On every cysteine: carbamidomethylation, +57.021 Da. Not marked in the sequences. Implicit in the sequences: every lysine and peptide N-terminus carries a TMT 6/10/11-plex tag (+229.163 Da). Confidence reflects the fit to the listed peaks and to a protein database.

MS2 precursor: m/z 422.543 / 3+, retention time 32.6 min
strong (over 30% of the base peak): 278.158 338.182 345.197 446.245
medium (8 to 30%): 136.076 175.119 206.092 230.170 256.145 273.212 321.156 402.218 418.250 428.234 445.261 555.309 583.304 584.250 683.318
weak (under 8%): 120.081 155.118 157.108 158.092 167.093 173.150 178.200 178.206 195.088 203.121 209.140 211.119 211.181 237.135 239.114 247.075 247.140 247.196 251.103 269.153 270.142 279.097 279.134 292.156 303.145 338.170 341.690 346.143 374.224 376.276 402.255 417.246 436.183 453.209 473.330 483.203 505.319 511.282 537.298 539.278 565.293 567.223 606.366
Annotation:
ion	m/z
y1+	175.119
y2+	338.182
y3+	453.209
y4+	584.250
y5+	683.318
b1+	345.197
b2+	446.245
b3+	583.304
b3++	292.156
b4++	341.690
y1-H2O+	157.108
y1-NH3+	158.092
y2-NH3+	321.156
y3-NH3+	436.183
y4-NH3+	567.223
b2-H2O+	428.234
b3-H2O+	565.293
a2+	418.250
a3+	555.309
HV-CO internal	209.140
TH-CO internal	211.119
HV internal	237.135
TH internal	239.114
MD internal	247.075
DY-CO internal	251.103
DY internal	279.097
VMD internal	346.143
HVMD internal	483.203
Y immonium	136.076
intact tag	230.170
Sequence: DTHVMDYR
Conf.: secure, 99%
Other candidates: none close
Modifications: only the fixed ones | Calculated mass: 1264.6073 Da | Intensity explained: 72% | Protein match: Proteasome activator complex subunit 2 (Psme2, P97372) | Organism: Mus musculus | Order not fixed by the main ion series: none

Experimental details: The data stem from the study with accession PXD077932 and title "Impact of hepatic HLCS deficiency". The specimen is from Mus musculus. Sample conditions: run type: fraction series; material: liver; genotype: Hlcs floxed; time: 24 h fasted; tmt mix: eGFP-injected control and iCre-injected Hlcs liver knockout; fraction: 9. Proteolysis: trypsin. Mass spectrometer: Orbitrap Fusion Lumos. Fragmentation method: HCD.